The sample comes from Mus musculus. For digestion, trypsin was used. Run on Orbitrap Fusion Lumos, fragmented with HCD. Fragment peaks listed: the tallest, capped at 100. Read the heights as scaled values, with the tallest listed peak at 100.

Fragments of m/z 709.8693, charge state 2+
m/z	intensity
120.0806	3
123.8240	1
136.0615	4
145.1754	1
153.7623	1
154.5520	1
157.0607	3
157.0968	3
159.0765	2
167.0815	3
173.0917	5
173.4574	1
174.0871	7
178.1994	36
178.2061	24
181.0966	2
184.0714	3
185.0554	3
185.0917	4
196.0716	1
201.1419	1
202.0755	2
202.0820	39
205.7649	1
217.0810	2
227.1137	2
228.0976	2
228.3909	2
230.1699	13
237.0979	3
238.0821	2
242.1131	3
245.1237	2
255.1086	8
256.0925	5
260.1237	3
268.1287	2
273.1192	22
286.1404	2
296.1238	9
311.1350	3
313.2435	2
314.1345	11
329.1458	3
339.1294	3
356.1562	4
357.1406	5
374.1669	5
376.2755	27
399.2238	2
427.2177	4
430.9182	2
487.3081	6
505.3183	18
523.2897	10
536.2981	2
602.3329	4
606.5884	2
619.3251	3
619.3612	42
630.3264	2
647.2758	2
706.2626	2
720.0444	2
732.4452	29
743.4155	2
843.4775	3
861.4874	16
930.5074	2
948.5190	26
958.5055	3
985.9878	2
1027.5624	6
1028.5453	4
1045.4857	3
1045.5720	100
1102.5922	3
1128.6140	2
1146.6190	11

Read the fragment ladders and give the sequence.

A neutral mass of 1417.724 Da follows from the precursor at m/z 709.8693 with charge 2+.

y series read C-terminus first; origin at water plus a proton (19.018):
y1 376.2755: +357.2577 = K(+229.16)
y2 505.3183: +129.0428 = E
y3 619.3612: +114.0429 = N
y4 732.4452: +113.0840 = L/I
y5 861.4874: +129.0422 = E
y6 948.5190: +87.0316 = S
y7 1045.5720: +97.0530 = P
y8 1146.6190: +101.0470 = T
Whole peptide (MH+) minus the last y ion: 272.11 = residues not identified by this step

Here is the b series, read from the N-terminus and starting from a proton (1.007):
b2 202.0820: +201.0747 = possibly N + S (order not shown)
b3 273.1192: +71.0372 = A
b4 374.1669: +101.0477 = T

From these steps alone: [gap 201.0747]ATPSELNEK[+229.1629]. Leu and Ile weigh the same, so both are written L.

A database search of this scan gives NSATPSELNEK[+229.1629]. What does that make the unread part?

201.0747 Da is NS, whose residues add up to 201.075.
The whole peptide comes to 1417.725 Da, against 1417.724 measured.

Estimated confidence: very high, 99%
Explained peaks: y1 +K[+229.1629] at 376.2755 | y2 +E at 505.3183 | y3 +N at 619.3612 | y4 +L at 732.4452 | y5 +E at 861.4874 | y6 +S at 948.5190 | y7 +P at 1045.5720 | y7++ at 523.2897 | y8 +T at 1146.6190 | b2 +NS at 202.0820 | b3 +A at 273.1192 | b4 +T at 374.1669 | y2-H2O at 487.3081 | y3-NH3 at 602.3329 | y5-H2O at 843.4775 | y6-H2O at 930.5074 | y7-H2O at 1027.5624 | y7-NH3 at 1028.5453 | y8-H2O at 1128.6140 | b2-H2O at 184.0714 | b2-NH3 at 185.0554 | b3-H2O at 255.1086 | b3-NH3 at 256.0925 | b4-H2O at 356.1562 | b4-NH3 at 357.1406 | a2 at 174.0871 | a3 at 245.1237 | int PS-CO at 157.0968 | int SA at 159.0765 | int PS-H2O at 167.0815 | int AT at 173.0917 | int PS at 185.0917 | int SE at 217.0810 | int SAT-H2O at 242.1131 | int SAT at 260.1237 | int TPS-H2O at 268.1287 | int TPS at 286.1404 | int PSE-H2O at 296.1238 | int PSE at 314.1345 | int PSEL at 427.2177 | cleaved tag at 230.1699